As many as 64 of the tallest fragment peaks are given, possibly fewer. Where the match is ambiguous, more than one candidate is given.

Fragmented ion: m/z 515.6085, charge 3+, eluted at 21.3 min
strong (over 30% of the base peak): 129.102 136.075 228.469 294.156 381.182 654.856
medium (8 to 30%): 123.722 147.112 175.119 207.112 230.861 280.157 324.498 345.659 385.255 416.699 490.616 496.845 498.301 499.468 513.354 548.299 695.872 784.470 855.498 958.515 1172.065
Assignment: HQLAHCAAAEKPLR (confidence 0.99)
Chemical formula: C66H109N23O18S | Theoretical neutral mass: 1543.8042 Da | Error: -0.3 ppm | Share of listed intensity explained: 41% | Cleavages seen: 8 of 13 | Source protein: Zinc finger protein 319 (ZNF319, Q9P2F9) | Position in protein: 446-459 | Organism: Homo sapiens | Precursor neutral mass: 1543.804 Da
Peaks accounted for:
y1+	175.119
y3+	385.255
y4+	513.354
y7+	784.470
y8+	855.498
y9+	958.515
y10++	548.299
b5++	294.156
b6++	345.659
b7++	381.182
b8++	416.699
y13-NH3++	695.872

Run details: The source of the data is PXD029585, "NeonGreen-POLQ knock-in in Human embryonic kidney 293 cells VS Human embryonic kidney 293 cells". The biological source of the sample is Homo sapiens. For digestion, trypsin was used. Precursors were fragmented using HCD; instrument: Orbitrap Exploris 480.